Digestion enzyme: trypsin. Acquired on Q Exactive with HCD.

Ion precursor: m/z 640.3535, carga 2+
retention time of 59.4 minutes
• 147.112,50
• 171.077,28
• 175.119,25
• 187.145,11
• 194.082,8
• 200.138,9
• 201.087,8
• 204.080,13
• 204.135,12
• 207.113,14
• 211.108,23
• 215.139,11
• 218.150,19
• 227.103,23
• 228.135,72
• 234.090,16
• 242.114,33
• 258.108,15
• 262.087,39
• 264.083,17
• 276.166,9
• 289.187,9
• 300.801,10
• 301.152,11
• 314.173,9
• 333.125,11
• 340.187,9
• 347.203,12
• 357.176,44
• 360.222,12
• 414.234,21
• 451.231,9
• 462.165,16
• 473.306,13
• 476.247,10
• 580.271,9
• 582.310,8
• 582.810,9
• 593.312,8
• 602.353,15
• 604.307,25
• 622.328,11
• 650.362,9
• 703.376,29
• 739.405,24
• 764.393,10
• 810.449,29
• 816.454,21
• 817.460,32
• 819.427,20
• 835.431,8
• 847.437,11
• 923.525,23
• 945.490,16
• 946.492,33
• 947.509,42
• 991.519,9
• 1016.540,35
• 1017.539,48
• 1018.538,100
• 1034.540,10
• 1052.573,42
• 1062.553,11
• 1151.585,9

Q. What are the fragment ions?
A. 147.11 = y1 | 218.15 = y2 | 289.19 = y3 | 360.22 = y4 | 473.31 = y5 | 602.35 = y6 | 739.41 = y7 | 810.45 = y8 | 923.53 = y9 | 1052.57 = y10 | 228.14 = b2 | 357.18 = b3 | 991.52 = b9 | 1062.55 = b10 | 582.31 = y11-NH3++ | 211.11 = b2-NH3 | 200.14 = a2 | 314.17 = internal-ELA | 451.23 = internal-ELAH | 582.81 = y11-NH3++ isotope

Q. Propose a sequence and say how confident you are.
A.
1. VQELAHELAAAK (confidence 0.99)
Likely co-fragmented peptide: TC(cam)AELVQEATR/2 at m/z 639.31, with 175.12 = y1 | 262.09 = b2 | 276.17 = y2 | 347.20 = y3 | 462.17 = b4 | 476.25 = y4 | 604.31 = y5 | 703.38 = y6 | 816.45 = y7 | 1016.54 = y9